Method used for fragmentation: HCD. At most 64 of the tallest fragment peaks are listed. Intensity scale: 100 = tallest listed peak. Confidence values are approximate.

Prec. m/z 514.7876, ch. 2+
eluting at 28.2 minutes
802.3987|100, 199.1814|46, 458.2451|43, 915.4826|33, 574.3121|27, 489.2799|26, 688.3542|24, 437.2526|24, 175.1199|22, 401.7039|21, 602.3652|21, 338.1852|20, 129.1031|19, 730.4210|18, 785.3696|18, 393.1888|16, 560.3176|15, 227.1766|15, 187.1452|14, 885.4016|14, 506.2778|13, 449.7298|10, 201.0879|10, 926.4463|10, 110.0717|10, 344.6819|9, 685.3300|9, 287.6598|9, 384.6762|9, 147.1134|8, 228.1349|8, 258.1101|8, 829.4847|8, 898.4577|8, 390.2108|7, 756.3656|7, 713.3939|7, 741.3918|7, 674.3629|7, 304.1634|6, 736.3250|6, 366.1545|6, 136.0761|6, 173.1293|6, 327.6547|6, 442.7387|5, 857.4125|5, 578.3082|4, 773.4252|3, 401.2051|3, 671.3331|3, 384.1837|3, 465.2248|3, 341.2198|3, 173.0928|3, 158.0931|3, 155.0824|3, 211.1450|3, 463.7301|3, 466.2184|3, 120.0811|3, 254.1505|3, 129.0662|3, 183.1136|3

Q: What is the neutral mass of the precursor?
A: A neutral mass of 1027.561 Da follows from (m/z − 1.00728) × 2.

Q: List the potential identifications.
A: ILNNHVYR (secure)

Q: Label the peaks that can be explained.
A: 802.3987 -> y6; 199.1814 -> a2; 458.2451 -> y7^2; 915.4826 -> y7; 574.3121 -> y4; 688.3542 -> y5; 437.2526 -> y3; 175.1199 -> y1; 401.7039 -> y6^2; 338.1852 -> y2; 785.3696 -> y6-NH3; 393.1888 -> y6-NH3^2; 227.1766 -> b2; 506.2778 -> parent-NH3^2; 449.7298 -> y7-NH3^2; 110.0717 -> imm H; 344.6819 -> y5^2; 287.6598 -> y4^2; 228.1349 -> int(LN); 898.4577 -> y7-NH3; 674.3629 -> b6-NH3; 366.1545 -> int(NNH); 136.0761 -> imm Y; 671.3331 -> y5-NH3; 465.2248 -> int(NNHV); 341.2198 -> b3; 158.0931 -> y1-NH3

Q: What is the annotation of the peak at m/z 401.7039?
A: That's y6^2 at m/z 401.7039, in other words the last 6 residues (NNHVYR), charge 2+.

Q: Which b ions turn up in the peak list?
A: b2 and b3.